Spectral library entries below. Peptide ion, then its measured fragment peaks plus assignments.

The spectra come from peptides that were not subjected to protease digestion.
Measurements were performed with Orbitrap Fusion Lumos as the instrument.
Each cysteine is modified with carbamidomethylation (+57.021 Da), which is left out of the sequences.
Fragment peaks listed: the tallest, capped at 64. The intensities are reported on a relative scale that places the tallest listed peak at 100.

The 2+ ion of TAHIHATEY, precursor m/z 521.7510
102.055, 8 (imm E)
110.071, 21 (imm H)
129.102, 58
136.075, 35 (imm Y)
145.097, 30 (a2)
165.054, 18
173.092, 15 (b2)
182.081, 45 (y1)
203.102, 9 (int TE-CO)
209.102, 9 (int AH)
231.097, 20 (int TE)
247.107, 16
251.150, 7 (int HI)
284.123, 5
292.140, 6 (b3-H2O)
293.112, 60 (y2-H2O)
302.170, 5
310.150, 41 (b3)
311.122, 6 (y2)
322.186, 6 (int AHI)
350.181, 7
370.197, 10
371.684, 5
395.239, 6 (a4)
409.199, 6
423.233, 25 (b4)
439.191, 9 (int HATE)
459.245, 6 (int AHIH)
490.714, 6
506.732, 6
532.296, 25 (a5)
542.283, 27 (b5-H2O)
558.276, 5
560.291, 80 (b5)
602.255, 6 (y5-H2O)
603.333, 8 (a6)
613.320, 5 (b6-H2O)
620.266, 12 (y5)
631.328, 78 (b6)
643.328, 9
671.323, 23
686.371, 16
688.353, 5
689.333, 42
704.380, 10 (a7)
714.364, 100 (b7-H2O)
732.378, 79 (b7)
733.349, 12 (y6)
785.416, 23
815.413, 23
833.418, 25 (a8)
843.407, 71 (b8-H2O)
852.398, 19 (y7-H2O)
861.419, 95 (b8)
866.543, 17
870.404, 54 (y7)
913.465, 22
963.595, 9
997.424, 14
1006.635, 12
1024.475, 23
1034.631, 55
1041.565, 26
1042.491, 47 (precursor)
Probability correct: 99%

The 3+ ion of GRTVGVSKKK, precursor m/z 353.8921
110.071, 3
113.839, 1
122.080, 2
129.102, 70 (y1-H2O)
130.086, 5 (y1-NH3)
132.778, 2
136.539, 2
147.112, 5 (y1)
147.465, 2
154.138, 2
171.615, 3
178.152, 7
180.033, 2
184.623, 4
192.405, 2
193.637, 2
196.236, 2
196.606, 2
197.102, 8 (b2-NH3)
198.044, 8
214.129, 12 (b2)
214.971, 5
216.134, 19 (int SK)
220.652, 2
222.139, 9
245.670, 6 (y4 2+)
257.196, 11 (y2-H2O)
258.180, 4 (y2-NH3)
271.151, 3
271.672, 4
274.021, 2
275.206, 20 (y2)
275.993, 2
276.019, 2
287.181, 12 (a3)
292.030, 9
293.994, 3
294.032, 4
315.176, 22 (b3)
323.715, 3 (y6 2+)
344.228, 5 (int SKK)
385.436, 2
386.250, 28 (a4)
388.250, 2
403.301, 6 (y3)
414.243, 5 (b4)
420.758, 3
443.269, 15 (a5)
457.281, 4 (b9 2+)
466.786, 4
471.266, 100 (b5)
472.322, 5 (y4-H2O)
490.333, 35 (y4)
542.339, 9 (a6)
570.333, 7 (b6)
589.402, 5 (y5)
611.372, 3
646.422, 10 (y6)
657.366, 4 (b7)
785.259, 4
785.468, 4
792.543, 3
1019.355, 7
1019.479, 7
Probability correct: 99%

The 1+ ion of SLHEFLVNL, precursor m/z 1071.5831
110.071, 34 (imm H)
115.086, 4
120.080, 12 (imm F)
129.065, 3
129.102, 20
136.075, 25
138.055, 4
155.080, 5
159.091, 7
173.128, 3 (a2)
201.123, 3 (b2)
212.102, 4
226.118, 6
233.127, 6
239.113, 6 (int HE-CO)
240.132, 3
243.133, 4
249.097, 7 (int HE-H2O)
251.149, 3 (int LH)
261.122, 5
261.159, 3 (int FL)
267.108, 24 (int HE)
277.117, 4 (int EF)
279.145, 4
284.122, 15
320.170, 26
338.181, 65 (b3)
357.212, 3
369.212, 4
380.191, 6 (int LHE)
390.200, 4 (int EFL)
396.165, 12 (int HEF-H2O)
397.206, 6
414.176, 17 (int HEF)
439.229, 16 (a4)
441.213, 3
449.215, 4 (b4-H2O)
467.223, 100 (b4)
499.264, 6
511.151, 3
527.260, 16 (int LHEF)
528.524, 3
555.254, 5
586.295, 20 (a5)
596.284, 12 (b5-H2O)
614.292, 85 (b5)
616.115, 4
626.326, 6
630.302, 4
647.307, 9
681.369, 4
689.557, 3
699.381, 14 (a6)
709.363, 8 (b6-H2O)
727.376, 39 (b6)
741.358, 5
770.339, 4
798.449, 5 (a7)
826.445, 10 (b7)
847.391, 5
871.467, 4 (y7)
941.469, 8
995.658, 5
1021.723, 5
Probability correct: 99%